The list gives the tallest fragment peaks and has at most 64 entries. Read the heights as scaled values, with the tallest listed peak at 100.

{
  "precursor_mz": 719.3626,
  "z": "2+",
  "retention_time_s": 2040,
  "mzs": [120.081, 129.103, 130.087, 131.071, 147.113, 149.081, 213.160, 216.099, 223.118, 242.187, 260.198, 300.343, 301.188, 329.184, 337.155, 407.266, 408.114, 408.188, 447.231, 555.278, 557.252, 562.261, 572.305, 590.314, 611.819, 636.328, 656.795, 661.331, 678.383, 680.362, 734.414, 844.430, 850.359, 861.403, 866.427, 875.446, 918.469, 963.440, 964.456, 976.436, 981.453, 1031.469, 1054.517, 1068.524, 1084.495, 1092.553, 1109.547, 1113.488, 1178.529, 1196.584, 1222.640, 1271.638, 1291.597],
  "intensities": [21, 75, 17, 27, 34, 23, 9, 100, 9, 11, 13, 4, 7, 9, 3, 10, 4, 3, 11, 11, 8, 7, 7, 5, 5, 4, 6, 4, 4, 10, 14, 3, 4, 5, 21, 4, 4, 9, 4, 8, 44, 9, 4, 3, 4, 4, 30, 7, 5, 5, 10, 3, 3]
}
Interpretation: TNIKDGESGEFLK [99%]
Modifications: none | Calculated monoisotopic mass: 1436.7147 Da | Precursor mass error: -2.8 ppm | Protein: High molecular weight rhoptry protein 3 (RhopH3, Q8I395) | Protein positions: 165-177 | Neutral mass: 1436.711 Da
Identified fragments: {"147.113": "y1", "260.198": "y2", "407.266": "y3", "680.362": "y6", "866.427": "y8", "981.453": "y9", "1109.547": "y10", "555.278": "y10^2", "1222.640": "y11", "611.819": "y11^2", "216.099": "b2", "329.184": "b3", "572.305": "b5", "1031.469": "b10", "1178.529": "b11", "129.103": "y1-18", "130.087": "y1-17", "242.187": "y2-18", "963.440": "y9-18", "301.188": "a3", "120.081": "imm(F)"}

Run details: The sample comes from Plasmodium falciparum 3D7. Sample details: strain: 3D7. Proteins were subjected to digestion with trypsin. Tandem mass spectra were obtained on Q Exactive HF-X by means of HCD fragmentation.